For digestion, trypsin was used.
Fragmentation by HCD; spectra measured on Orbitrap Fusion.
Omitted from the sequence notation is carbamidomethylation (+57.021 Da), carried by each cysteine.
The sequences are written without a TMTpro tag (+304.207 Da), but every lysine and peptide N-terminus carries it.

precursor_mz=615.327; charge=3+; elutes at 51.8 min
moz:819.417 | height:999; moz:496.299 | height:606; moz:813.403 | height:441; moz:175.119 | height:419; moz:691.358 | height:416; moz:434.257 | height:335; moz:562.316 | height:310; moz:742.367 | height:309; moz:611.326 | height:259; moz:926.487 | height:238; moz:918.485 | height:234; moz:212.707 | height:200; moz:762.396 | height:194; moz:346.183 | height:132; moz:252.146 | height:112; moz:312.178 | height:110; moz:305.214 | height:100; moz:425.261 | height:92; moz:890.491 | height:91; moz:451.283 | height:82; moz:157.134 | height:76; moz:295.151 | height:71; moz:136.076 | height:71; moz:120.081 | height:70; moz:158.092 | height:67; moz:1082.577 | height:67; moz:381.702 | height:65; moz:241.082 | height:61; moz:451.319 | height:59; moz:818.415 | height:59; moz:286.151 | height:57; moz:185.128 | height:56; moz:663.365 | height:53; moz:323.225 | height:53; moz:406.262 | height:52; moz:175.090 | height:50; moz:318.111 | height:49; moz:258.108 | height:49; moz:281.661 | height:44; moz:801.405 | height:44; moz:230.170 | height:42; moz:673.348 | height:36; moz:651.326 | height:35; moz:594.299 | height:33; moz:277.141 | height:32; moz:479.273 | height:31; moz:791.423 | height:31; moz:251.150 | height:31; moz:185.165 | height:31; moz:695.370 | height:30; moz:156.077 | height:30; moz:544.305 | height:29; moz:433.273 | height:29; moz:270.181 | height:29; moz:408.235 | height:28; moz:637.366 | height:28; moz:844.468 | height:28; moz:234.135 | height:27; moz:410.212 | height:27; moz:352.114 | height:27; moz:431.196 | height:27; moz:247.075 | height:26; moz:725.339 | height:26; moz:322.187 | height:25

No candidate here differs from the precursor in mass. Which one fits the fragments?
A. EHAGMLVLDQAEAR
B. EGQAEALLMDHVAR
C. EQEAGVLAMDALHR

C

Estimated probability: 0.99
Ion assignments:
b5	819.42
y4	496.30
y7	813.40
y1	175.12
b3	691.36
b1	434.26
b2	562.32
y6	742.37
y5	611.33
y8	926.49
b6	918.49
b4	762.40
y2	312.18
cleaved tag	305.21
y3	425.26
a6	890.49
int(LA-CO)	157.13
y2-NH3	295.15
y1-NH3	158.09
y10	1082.58
int(LA)	185.13
a3	663.37
a1	406.26
int(AMD)	318.11
int(QE)	258.11
b5-H2O	801.41
b3-H2O	673.35
y5-NH3	594.30
y4-NH3	479.27
a5	791.42
int(LH)	251.15
b2-H2O	544.31
int(GVL)	270.18
y3-NH3	408.24
int(LAMD)	431.20
int(MD)	247.08
y6-NH3	725.34
int(ALH)	322.19